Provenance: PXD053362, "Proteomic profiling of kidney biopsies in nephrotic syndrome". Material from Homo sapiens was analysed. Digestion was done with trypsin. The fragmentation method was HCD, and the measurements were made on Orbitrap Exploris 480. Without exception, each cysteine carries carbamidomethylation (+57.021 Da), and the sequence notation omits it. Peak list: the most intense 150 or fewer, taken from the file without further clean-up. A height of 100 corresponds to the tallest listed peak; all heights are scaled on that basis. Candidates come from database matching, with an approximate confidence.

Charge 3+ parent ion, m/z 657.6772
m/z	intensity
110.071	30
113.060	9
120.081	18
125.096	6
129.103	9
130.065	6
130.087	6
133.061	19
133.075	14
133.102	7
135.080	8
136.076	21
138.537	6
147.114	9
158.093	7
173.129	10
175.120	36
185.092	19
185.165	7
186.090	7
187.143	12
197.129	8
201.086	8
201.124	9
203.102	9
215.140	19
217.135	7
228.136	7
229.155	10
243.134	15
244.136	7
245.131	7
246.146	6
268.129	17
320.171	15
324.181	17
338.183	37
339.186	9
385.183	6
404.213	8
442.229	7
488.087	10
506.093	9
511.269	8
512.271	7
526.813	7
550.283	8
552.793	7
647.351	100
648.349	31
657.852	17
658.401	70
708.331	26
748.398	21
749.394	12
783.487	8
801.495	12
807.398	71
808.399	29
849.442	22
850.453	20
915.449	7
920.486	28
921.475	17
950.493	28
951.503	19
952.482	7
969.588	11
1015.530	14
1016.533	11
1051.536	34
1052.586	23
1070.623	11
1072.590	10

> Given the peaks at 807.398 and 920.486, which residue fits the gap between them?
The gap is 113.088, which matches leucine or isoleucine (L/I), residue mass 113.084.

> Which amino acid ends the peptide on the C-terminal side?
That is arginine (R).

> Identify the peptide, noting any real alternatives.
SIHPDTGVITTTTPFLDR (very high)

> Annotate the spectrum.
y1 175.120, y5 647.351, y5(2+) 324.181, y6 748.398, y7 849.442, y8 950.493, y9 1051.536, b2 201.124, b3 338.183, b7 708.331, b8 807.398, b9 920.486, b10(2+) 511.269, y1-NH3 158.093, b3-H2O 320.171, b11-H2O(2+) 552.793, a2 173.129, TT-H2O internal 185.092, IT-CO internal 187.143, IT-H2O internal 197.129, TT internal 203.102, IT internal 215.140, immonium H 110.071, immonium F 120.081, b3 13C 339.186, y5 13C 648.349, b8 13C 808.399, y7 13C 850.453, y8 13C 951.503

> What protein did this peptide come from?
Desmocollin-1 (DSC1, Q08554), residues 295 to 312.

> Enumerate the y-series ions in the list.
y1, y5, y6, y7, y8 and y9.

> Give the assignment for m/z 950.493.
m/z 950.493 is assigned as y8, that is, the last 8 residues (TTTPFLDR), charge 1+.

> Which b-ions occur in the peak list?
b2, b3, b7, b8, b9 and b10.